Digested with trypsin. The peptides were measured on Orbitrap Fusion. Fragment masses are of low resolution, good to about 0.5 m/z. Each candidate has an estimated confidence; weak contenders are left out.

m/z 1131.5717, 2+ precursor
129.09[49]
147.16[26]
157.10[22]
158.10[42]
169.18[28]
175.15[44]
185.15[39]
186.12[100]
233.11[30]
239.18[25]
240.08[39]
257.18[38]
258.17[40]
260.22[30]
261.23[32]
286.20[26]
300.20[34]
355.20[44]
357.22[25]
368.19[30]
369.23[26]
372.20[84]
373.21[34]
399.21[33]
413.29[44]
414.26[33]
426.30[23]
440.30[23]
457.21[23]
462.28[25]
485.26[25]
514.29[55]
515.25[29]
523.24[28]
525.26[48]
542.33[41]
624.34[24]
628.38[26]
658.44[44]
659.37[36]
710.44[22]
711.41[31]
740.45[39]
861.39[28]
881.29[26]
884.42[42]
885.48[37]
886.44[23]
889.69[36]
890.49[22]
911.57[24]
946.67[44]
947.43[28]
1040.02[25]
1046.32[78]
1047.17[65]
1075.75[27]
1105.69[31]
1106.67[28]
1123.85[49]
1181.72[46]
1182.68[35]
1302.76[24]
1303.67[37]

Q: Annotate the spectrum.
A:
129.09 → y1-H2O
147.16 → y1
158.10 → a2
169.18 → b2-NH3
186.12 → b2
239.18 → b3-H2O
257.18 → b3
355.20 → b4-NH3
372.20 → b4
413.29 → y3
457.21 → a5
485.26 → b5
514.29 → y4
525.26 → b6-NH3
542.33 → b6
624.34 → b7-NH3
710.44 → b8-H2O
711.41 → b8-NH3
740.45 → y6
889.69 → y16 2+
1105.69 → y9

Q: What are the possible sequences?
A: {"NAADLGVSVNTDHLDLLTHEK": 0.99}

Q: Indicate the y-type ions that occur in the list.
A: y1, y3, y4, y6, y9 and y16.

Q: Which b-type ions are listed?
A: b2, b3, b4, b5 and b6.

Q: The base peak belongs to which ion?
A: That peak, m/z 186.12, is b2: the first 2 residues (NA), charge 1+.

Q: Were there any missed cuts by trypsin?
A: No missed cleavages.